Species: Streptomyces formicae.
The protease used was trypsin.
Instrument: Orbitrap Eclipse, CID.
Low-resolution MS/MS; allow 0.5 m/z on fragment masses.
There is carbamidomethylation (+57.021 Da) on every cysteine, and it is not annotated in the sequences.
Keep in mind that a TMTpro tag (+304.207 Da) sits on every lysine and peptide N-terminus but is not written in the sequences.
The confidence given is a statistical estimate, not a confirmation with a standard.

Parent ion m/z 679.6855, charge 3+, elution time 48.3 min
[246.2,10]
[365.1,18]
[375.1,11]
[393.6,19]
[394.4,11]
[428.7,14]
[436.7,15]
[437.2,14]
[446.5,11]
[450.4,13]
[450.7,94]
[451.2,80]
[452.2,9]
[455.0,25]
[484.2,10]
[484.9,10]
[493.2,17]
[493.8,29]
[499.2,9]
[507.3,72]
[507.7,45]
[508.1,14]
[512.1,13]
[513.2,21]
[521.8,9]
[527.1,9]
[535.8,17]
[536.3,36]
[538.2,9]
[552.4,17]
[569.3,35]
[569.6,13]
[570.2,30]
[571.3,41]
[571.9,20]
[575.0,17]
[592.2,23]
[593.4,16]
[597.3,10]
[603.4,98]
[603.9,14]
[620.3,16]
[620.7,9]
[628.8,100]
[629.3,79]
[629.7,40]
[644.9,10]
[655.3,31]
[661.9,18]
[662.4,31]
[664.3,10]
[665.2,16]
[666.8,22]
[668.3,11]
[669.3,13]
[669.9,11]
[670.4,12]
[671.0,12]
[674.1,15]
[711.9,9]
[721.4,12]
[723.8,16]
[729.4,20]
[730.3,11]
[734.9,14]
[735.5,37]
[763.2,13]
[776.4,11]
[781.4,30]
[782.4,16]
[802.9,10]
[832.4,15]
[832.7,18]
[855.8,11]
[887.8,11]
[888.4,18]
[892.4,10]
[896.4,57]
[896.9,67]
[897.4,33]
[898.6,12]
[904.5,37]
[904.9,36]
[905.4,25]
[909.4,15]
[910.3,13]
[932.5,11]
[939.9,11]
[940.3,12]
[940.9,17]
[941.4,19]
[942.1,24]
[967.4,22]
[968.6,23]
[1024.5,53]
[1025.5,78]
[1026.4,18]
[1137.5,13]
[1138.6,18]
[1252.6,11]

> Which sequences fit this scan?
ESAHGNLGADVLGHEAR - firm

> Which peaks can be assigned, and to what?
y2 at 246.2; b4++ at 365.1; y3 at 375.1; b6++ at 450.7; y9++ at 484.2; a2 at 493.2; b7++ at 507.3; y4 at 512.1; y10++ at 513.2; b8++ at 536.3; y5 at 569.3; b9++ at 571.3; b3 at 592.2; b10++ at 628.8; y13++ at 655.3; y14++ at 723.8; b4 at 729.4; b4 iso1 at 730.3; b12++ at 734.9; y7 at 781.4; y7 iso1 at 782.4; b14++ at 832.4; b15++ at 896.9; y9 at 967.4; y10 at 1024.5; y11 at 1137.5